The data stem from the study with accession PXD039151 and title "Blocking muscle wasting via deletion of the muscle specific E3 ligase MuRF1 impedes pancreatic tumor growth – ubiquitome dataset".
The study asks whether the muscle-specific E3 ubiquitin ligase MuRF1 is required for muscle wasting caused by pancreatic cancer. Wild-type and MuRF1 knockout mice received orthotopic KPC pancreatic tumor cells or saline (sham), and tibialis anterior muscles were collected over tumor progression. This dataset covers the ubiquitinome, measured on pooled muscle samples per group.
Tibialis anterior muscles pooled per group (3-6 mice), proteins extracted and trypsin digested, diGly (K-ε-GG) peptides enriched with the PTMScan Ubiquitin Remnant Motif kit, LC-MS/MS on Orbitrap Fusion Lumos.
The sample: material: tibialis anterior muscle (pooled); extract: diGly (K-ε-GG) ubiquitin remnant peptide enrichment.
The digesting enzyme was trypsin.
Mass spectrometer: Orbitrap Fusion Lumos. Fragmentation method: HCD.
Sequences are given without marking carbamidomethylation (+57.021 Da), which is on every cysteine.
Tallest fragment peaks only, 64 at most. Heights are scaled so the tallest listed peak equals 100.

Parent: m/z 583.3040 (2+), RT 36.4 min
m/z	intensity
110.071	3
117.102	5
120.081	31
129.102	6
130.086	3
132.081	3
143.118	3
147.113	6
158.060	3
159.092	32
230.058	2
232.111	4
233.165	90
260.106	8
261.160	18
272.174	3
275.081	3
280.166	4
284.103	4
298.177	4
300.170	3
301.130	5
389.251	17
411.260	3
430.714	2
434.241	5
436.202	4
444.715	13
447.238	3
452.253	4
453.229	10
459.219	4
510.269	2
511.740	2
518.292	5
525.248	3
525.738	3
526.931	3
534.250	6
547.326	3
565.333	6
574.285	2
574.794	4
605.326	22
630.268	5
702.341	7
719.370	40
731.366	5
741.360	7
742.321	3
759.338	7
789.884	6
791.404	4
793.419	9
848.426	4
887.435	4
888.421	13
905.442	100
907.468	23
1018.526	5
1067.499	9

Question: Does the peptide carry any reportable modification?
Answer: Yes. On the peptide: a diglycine remnant of ubiquitin on K7.

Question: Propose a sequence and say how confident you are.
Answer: FIWNSEK(gg)K
Match probability: 0.99

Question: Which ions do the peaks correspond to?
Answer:
147.113  y1
389.251  y2
518.292  y3
605.326  y4
719.370  y5
905.442  y6
453.229  y6++
1018.526  y7
261.160  b2
447.238  b3
129.102  y1-H2O
130.086  y1-NH3
702.341  y5-NH3
887.435  y6-H2O
888.421  y6-NH3
444.715  y6-NH3++
759.338  b6-H2O
233.165  a2
574.794  precursor-NH3++
272.174  int. IW-CO
300.170  int. IW
301.130  int. WN
459.219  int. SEK(gg)
120.081  F immonium
159.092  W immonium

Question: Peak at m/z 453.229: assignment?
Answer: m/z 453.229 is labelled y6++, which refers to the last 6 residues (WNSEKK), charge 2+.

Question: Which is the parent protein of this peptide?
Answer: Sodium/potassium-transporting ATPase subunit beta-1 (Atp1b1, P14094), residues 15 to 22.

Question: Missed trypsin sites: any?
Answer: It has none.